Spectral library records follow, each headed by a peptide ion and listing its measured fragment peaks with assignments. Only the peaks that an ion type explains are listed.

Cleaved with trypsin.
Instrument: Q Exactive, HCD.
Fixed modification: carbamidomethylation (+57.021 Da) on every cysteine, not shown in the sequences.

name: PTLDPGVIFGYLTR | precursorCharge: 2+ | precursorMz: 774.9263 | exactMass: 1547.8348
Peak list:
[120.081,2] immonium F; [155.082,2] int(PG); [171.113,16] a2;
[175.119,4] y1; [181.097,14] b2-H2O; [187.144,3] int(TL-CO);
[199.108,27] b2; [215.139,3] int(TL); [254.150,4] int(PGV);
[270.109,1] int(DPG); [276.167,2] y2; [294.181,12] b3-H2O;
[312.191,6] b3; [330.166,7] int(TLD); [367.235,2] int(PGVI);
[389.250,2] y3; [409.206,3] b4-H2O; [427.219,67] b4;
[514.300,1] int(PGVIF); [524.268,2] b5; [561.819,14] y10++;
[581.292,2] b6; [609.336,7] y5; [680.361,6] b7;
[756.404,15] y6; [765.919,2] p-H2O++; [766.428,2] p-H2O++ isotope;
[793.445,2] b8; [869.488,21] y7; [968.563,4] y8;
[1025.578,8] y9; [1105.602,2] y10-NH3; [1122.631,100] y10;
[1237.659,18] y11; [1350.741,10] y12; [1451.790,5] y13
Confidence: 0.99

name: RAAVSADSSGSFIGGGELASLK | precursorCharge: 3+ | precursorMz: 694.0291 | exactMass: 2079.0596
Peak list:
[147.113,3] y1; [207.114,3] int(SF-CO); [235.107,3] int(SF);
[260.196,2] y2; [301.115,3] int(GGGE); [336.177,3] b7++;
[347.229,10] y3; [379.693,3] b8++; [398.252,8] b4;
[414.202,8] b9-H2O++; [418.266,6] y4; [442.715,8] b10-H2O++;
[485.283,2] b5; [486.231,16] b11-H2O++; [495.237,6] b11++;
[531.348,5] y5; [556.321,4] b6; [559.766,6] b12-H2O++;
[671.348,15] b7; [717.415,6] y7; [758.379,8] b8;
[774.435,22] y8; [813.440,4] y9-H2O; [831.457,100] y9;
[845.408,6] b9; [944.545,27] y10; [971.455,30] b11-H2O;
[989.464,23] b11; [1091.607,5] y11; [1108.535,7] a12;
[1118.528,2] b12-H2O; [1136.534,37] b12
Confidence: 0.99